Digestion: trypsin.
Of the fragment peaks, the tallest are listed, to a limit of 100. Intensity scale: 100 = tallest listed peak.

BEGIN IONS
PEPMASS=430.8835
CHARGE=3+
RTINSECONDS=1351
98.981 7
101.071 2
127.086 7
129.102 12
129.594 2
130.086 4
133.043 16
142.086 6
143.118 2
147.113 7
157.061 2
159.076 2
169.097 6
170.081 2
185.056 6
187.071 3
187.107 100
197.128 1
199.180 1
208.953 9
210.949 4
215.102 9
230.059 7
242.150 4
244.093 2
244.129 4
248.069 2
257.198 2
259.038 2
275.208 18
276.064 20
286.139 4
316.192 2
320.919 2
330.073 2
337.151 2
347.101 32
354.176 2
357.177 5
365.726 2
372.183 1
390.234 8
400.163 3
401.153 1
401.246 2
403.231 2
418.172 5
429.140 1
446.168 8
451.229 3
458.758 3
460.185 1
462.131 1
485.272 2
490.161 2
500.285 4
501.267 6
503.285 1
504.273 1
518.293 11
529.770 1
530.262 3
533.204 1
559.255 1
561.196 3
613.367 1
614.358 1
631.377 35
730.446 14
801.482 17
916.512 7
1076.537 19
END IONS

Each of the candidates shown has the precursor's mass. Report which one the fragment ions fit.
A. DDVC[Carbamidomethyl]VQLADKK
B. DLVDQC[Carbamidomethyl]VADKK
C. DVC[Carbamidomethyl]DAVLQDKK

Answer C: DVC[Carbamidomethyl]DAVLQDKK. Matches among the b and y ions: 6 for A, 3 for B and 16 for C.

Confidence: 0.99
Matched peaks: imm(Q) = 101.071; y1-H2O = 129.102; y2-NH3(2+) = 129.594; y1-NH3 = 130.086; imm(C(cam)) = 133.043; y1 = 147.113; internal-DA-CO = 159.076; internal-DA = 187.071; a2 = 187.107; b2 = 215.102; internal-LQ = 242.150; internal-QD = 244.093; internal-DK = 244.129; internal-C[Carbamidomethyl]D-CO = 248.069; y2-H2O = 257.198; y2 = 275.208; internal-C[Carbamidomethyl]D = 276.064; internal-DAV = 286.139; y5(2+) = 316.192; internal-C[Carbamidomethyl]DA = 347.101; internal-LQD = 357.177; y6(2+) = 365.726; y3 = 390.234; y7(2+) = 401.246; internal-VC[Carbamidomethyl]DA = 446.168; y8(2+) = 458.758; internal-LQDK = 485.272; b4 = 490.161; y4-H2O = 500.285; y4-NH3 = 501.267; y4 = 518.293; y9-H2O(2+) = 529.770; y9-NH3(2+) = 530.262; a5 = 533.204; b5 = 561.196; y5-H2O = 613.367; y5 = 631.377; y6 = 730.446; y7 = 801.482; y8 = 916.512; y9 = 1076.537